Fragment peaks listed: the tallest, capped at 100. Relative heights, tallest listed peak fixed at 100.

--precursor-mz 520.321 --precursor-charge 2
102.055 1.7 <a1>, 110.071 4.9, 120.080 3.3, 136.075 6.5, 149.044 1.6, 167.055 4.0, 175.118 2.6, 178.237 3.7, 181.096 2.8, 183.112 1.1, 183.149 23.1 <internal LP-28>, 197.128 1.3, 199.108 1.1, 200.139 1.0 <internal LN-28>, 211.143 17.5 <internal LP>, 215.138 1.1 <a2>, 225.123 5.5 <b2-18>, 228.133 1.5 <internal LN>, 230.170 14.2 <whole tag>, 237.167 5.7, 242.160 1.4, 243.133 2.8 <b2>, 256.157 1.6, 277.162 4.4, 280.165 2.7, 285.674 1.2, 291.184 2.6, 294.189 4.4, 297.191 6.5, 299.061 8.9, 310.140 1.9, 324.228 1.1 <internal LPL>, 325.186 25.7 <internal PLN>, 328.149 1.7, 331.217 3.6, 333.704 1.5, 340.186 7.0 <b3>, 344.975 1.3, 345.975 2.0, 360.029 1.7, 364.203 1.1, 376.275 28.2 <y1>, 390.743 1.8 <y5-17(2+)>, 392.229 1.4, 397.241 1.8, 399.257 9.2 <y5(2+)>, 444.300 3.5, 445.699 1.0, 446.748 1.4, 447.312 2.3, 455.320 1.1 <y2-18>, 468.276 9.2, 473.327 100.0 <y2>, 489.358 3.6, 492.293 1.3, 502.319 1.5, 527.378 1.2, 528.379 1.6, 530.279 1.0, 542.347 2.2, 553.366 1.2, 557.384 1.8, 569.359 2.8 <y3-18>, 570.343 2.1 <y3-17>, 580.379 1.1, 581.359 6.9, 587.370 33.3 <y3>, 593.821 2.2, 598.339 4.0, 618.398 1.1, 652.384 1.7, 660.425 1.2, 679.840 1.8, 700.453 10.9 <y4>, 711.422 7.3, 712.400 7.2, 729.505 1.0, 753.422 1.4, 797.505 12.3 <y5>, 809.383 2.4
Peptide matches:
* (ac)-SLPLNPK(tmt) (99%)
Mods: acetylation on the N-terminus and a TMT 6/10/11-plex tag on K7 | Elemental formula: C45[13C]4H83N10[15N]O13 | Theoretical neutral mass: 1038.6276 Da | Bond coverage: 5 of 6 | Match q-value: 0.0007

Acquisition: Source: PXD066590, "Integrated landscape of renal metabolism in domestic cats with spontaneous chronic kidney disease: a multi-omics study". The sample was prepared from Felis catus. Recorded for this sample: material: kidney cortex. Peptides were generated by digestion with trypsin. For these measurements the instrument was Orbitrap Fusion Lumos.